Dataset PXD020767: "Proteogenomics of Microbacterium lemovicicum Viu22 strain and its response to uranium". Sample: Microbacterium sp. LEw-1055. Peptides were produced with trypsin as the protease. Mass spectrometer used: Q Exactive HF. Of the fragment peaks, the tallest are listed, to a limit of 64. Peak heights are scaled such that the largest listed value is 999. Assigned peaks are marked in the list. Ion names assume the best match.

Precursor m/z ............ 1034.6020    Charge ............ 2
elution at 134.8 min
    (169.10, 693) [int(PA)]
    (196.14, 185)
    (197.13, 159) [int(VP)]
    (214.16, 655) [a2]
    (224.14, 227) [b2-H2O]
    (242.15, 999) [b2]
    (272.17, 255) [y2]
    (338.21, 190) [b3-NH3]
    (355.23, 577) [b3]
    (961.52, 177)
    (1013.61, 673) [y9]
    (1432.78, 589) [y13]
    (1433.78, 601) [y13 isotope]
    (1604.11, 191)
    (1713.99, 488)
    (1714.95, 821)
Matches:
1. QLLPALGSFQPTFLLAVPR 90%
PTMs: none | Chemical formula: C99H158N24O24 | Calculated monoisotopic mass: 2067.1881 Da | Mass error: +0.7 ppm | Explained intensity: 75% | Precursor neutral mass: 2067.189 Da